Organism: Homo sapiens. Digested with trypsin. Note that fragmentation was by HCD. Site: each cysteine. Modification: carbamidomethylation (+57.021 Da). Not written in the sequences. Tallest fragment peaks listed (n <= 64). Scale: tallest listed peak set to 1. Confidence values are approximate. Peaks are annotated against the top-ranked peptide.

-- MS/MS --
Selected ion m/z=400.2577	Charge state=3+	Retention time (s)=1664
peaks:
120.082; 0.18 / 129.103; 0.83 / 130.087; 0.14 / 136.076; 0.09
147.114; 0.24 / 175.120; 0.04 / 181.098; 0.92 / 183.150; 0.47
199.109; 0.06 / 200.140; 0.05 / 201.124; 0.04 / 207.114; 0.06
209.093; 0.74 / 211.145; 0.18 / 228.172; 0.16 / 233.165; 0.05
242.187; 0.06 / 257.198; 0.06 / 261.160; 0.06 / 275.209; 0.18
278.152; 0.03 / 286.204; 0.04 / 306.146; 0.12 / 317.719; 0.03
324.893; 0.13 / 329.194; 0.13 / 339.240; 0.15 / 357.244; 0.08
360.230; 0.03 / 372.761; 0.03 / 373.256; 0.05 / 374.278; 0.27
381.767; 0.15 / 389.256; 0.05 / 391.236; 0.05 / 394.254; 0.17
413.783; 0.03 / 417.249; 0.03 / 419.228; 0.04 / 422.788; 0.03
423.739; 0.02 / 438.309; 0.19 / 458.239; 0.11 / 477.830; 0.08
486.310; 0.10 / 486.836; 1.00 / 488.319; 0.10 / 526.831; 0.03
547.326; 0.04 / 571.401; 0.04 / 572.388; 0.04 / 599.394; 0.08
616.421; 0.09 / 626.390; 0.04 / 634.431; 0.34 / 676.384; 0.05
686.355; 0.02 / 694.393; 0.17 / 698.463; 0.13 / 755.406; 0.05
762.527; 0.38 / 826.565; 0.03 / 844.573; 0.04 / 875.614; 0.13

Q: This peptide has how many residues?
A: A total of 10 residues.

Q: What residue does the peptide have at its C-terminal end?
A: Lysine [K].

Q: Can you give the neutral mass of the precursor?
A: Multiplying (m/z − 1.00728) by 3 gives a neutral mass of 1197.751 Da.

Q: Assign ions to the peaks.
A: 147.11 y1 +K | 275.21 y2 +K | 374.28 y3 +V | 634.43 y5 +FI | 317.72 y5++ | 762.53 y6 +K | 381.77 y6++ | 875.61 y7 +L | 438.31 y7++ | 486.84 y8++ +P | 324.89 y8+++ | 357.24 y9+++ +P | 526.83 b9++ | 129.10 y1-H2O | 130.09 y1-NH3 | 257.20 y2-H2O | 373.26 y6-NH3++ | 209.09 b2-H2O | 306.15 b3-H2O | 419.23 b4-H2O | 547.33 b5-H2O | 694.39 b6-H2O | 199.11 a2 | 394.25 precursor-H2O+++ | 183.15 int(PL-CO) | 211.15 int(PL) | 228.17 int(VK) | 233.17 int(FI-CO) | 242.19 int(LK) | 261.16 int(FI) | 339.24 int(PLK) | 360.23 int(FIV) | 389.26 int(LKF) | 486.31 int(PLKF) | 599.39 int(PLKFI) | 698.46 int(PLKFIV) | 120.08 imm(F)

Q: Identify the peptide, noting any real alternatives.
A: EPPLKFIVKK (prob. 99%)